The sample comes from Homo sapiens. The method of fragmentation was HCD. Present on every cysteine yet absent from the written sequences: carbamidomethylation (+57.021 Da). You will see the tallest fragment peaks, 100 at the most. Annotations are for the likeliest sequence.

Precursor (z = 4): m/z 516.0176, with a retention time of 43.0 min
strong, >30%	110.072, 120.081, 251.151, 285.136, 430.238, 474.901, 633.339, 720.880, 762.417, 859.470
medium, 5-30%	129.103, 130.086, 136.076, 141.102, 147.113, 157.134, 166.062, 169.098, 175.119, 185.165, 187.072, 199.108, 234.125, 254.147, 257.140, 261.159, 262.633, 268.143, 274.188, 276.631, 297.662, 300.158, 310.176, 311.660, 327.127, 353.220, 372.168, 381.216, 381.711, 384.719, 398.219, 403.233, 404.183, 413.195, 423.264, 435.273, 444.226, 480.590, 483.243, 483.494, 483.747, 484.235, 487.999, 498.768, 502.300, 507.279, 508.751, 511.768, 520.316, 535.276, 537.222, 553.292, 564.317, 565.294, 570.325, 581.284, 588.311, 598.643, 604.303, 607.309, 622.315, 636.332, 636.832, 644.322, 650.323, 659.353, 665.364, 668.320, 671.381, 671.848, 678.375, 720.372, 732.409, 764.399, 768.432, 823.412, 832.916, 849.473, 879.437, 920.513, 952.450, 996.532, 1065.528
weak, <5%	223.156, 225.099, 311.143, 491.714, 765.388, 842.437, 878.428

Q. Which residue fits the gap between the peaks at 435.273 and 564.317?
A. Delta = 129.044; match: glutamate (E) (residue mass 129.043).

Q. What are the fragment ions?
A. {"110.072": "imm. H", "120.081": "imm. F", "141.102": "int(PA-CO)", "169.098": "int(PA)", "175.119": "y1", "199.108": "int(PT)", "223.156": "a2", "225.099": "int(HS)", "251.151": "b2", "257.140": "int(HF-CO)", "261.159": "int(FI)", "268.143": "b4^2+", "285.136": "int(HF)", "311.660": "b5^2+", "372.168": "int(FHS)", "381.711": "y6^2+", "398.219": "b3", "413.195": "int(FQH)", "430.238": "y7^2+", "435.273": "y3", "444.226": "int(PAFQ)", "480.590": "y12^3+", "484.235": "int(AFQH)", "498.768": "y8^2+", "535.276": "b4", "564.317": "y4", "581.284": "int(PAFQH)", "604.303": "y15^3+", "622.315": "b5", "636.332": "y10^2+", "636.832": "y10^2+ isotope", "650.323": "b11^2+", "665.364": "y5", "671.848": "y11^2+", "720.372": "y12^2+", "720.880": "y12^2+ isotope", "762.417": "y6", "823.412": "y14-H2O^2+", "842.437": "y7-NH3", "859.470": "y7", "878.428": "b15-H2O^2+", "996.532": "y8", "1065.528": "b9"}

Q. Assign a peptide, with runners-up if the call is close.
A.
- IHFHSPAFQHPPTEFIR, 0.99

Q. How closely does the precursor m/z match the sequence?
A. The theoretical value, m/z 516.0168, yields a relative error of +1.6 ppm.

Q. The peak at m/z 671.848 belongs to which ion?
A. The signal at m/z 671.848 corresponds to y11^2+, namely the last 11 residues (AFQHPPTEFIR), charge 2+.

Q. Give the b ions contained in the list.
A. b2, b3, b4, b5, b9 and b11.

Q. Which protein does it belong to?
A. Clusterin (CLU, P10909), residues 260 to 276.